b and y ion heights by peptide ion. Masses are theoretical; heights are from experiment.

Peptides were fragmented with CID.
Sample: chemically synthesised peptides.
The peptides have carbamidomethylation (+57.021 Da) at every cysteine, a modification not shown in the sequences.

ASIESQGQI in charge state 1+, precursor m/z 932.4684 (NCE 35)
> 317.182 2 (y3+);
> 401.203 17 (b4+);
> 445.241 13 (y4+);
> 488.235 3 (b5+);
> 532.273 30 (y5+);
> 616.294 32 (b6+);
> 661.315 13 (y6+);
> 673.315 19 (b7+);
> 774.399 13 (y7+);
> 801.374 100 (b8+);
> 861.431 2 (y8+)

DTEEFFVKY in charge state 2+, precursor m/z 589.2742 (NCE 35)
> 182.081 20 (y1+);
> 217.082 4 (b2+);
> 310.176 51 (y2+);
> 346.124 3 (b3+);
> 409.245 9 (y3+);
> 475.167 8 (b4+);
> 481.237 3 (y7++);
> 498.737 18 (b8++);
> 531.761 1 (y8++);
> 556.313 14 (y4+);
> 622.235 12 (b5+);
> 703.381 13 (y5+);
> 769.304 16 (b6+);
> 832.424 12 (y6+);
> 868.372 100 (b7+);
> 961.467 12 (y7+);
> 996.467 45 (b8+)

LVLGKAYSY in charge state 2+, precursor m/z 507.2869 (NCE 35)
> 182.081 12 (y1+);
> 213.160 36 (b2+);
> 269.113 7 (y2+);
> 326.244 8 (b3+);
> 401.211 10 (y7++);
> 416.750 4 (b8++);
> 432.177 1 (y3+);
> 450.745 2 (y8++);
> 582.397 1 (b6+);
> 631.309 2 (y5+);
> 688.330 21 (y6+);
> 745.461 8 (b7+);
> 801.414 100 (y7+);
> 832.493 15 (b8+);
> 900.483 1 (y8+)

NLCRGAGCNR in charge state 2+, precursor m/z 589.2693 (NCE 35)
> 175.119 6 (y1+);
> 228.134 6 (b2+);
> 289.162 4 (y2+);
> 301.147 2 (b5++);
> 317.640 2 (y6++);
> 388.165 11 (b3+);
> 395.690 10 (y7++);
> 445.192 7 (b8++);
> 449.193 5 (y3+);
> 475.706 11 (y8++);
> 502.213 10 (b9++);
> 506.214 27 (y4+);
> 532.248 19 (y9++);
> 544.266 100 (b4+);
> 577.251 25 (y5+);
> 601.287 4 (b5+);
> 634.273 73 (y6+);
> 672.325 19 (b6+);
> 729.346 10 (b7+);
> 790.374 2 (y7+);
> 889.377 12 (b8+);
> 950.404 3 (y8+);
> 1003.420 23 (b9+)

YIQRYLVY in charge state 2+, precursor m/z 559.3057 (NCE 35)
> 182.081 23 (y1+);
> 277.155 5 (b2+);
> 281.150 14 (y2+);
> 357.203 1 (y5++);
> 394.234 2 (y3+);
> 405.213 9 (b3+);
> 419.235 12 (b6++);
> 468.769 100 (b7++);
> 477.774 9 (y7++);
> 713.398 2 (y5+);
> 724.378 5 (b5+);
> 837.462 31 (b6+);
> 841.457 13 (y6+);
> 936.530 73 (b7+);
> 954.541 2 (y7+)

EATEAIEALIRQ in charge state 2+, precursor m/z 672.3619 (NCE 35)
> 302.135 3 (b3+);
> 303.178 24 (y2+);
> 416.262 35 (y3+);
> 431.177 2 (b4+);
> 457.277 2 (y8++);
> 502.214 3 (b5+);
> 529.346 7 (y4+);
> 572.322 15 (y10++);
> 599.327 88 (b11++);
> 600.383 22 (y5+);
> 615.298 35 (b6+);
> 729.425 17 (y6+);
> 744.341 8 (b7+);
> 815.378 5 (b8+);
> 842.509 6 (y7+);
> 913.547 3 (y8+);
> 928.462 21 (b9+);
> 1041.546 30 (b10+);
> 1042.589 18 (y9+);
> 1143.637 3 (y10+);
> 1197.647 100 (b11+);
> 1214.674 2 (y11+)

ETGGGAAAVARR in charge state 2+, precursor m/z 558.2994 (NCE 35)
> 175.119 8 (y1+);
> 322.204 1 (y6++);
> 331.220 1 (y2+);
> 357.722 3 (y7++);
> 386.233 4 (y8++);
> 402.257 3 (y3+);
> 414.744 4 (y9++);
> 443.254 10 (y10++);
> 473.199 2 (b6+);
> 493.778 100 (y11++);
> 501.326 3 (y4+);
> 544.236 2 (b7+);
> 572.363 3 (y5+);
> 615.273 2 (b8+);
> 643.400 3 (y6+);
> 714.437 1 (y7+);
> 941.480 12 (b11+)

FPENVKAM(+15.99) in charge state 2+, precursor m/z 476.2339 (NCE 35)
> 166.053 2 (y1+);
> 237.090 4 (y2+);
> 245.128 8 (b2+);
> 365.185 9 (y3+);
> 374.171 5 (b3+);
> 393.711 3 (b7++);
> 402.700 100 (y7++);
> 464.254 9 (y4+);
> 488.214 1 (b4+);
> 578.297 10 (y5+);
> 587.282 2 (b5+);
> 707.339 19 (y6+);
> 715.377 3 (b6+);
> 786.414 2 (b7+);
> 804.392 5 (y7+)

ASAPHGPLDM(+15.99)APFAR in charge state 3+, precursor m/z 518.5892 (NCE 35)
> 159.076 2 (b2+);
> 246.156 21 (y2+);
> 281.161 2 (y5++);
> 354.679 8 (y6++);
> 393.224 7 (y3+);
> 412.192 9 (y7++);
> 423.709 6 (b9++);
> 464.225 3 (b5+);
> 490.277 100 (y4+);
> 497.227 61 (b10++);
> 532.745 25 (b11++);
> 545.771 5 (y10++);
> 561.314 22 (y5+);
> 581.271 1 (b12++);
> 614.301 11 (y11++);
> 654.806 2 (b13++);
> 662.827 29 (y12++);
> 690.324 1 (b14++);
> 698.346 56 (y13++);
> 708.350 5 (y6+);
> 731.383 8 (b8+);
> 741.862 23 (y14++);
> 823.377 2 (y7+);
> 846.410 8 (b9+);
> 993.446 2 (b10+);
> 1064.483 7 (b11+)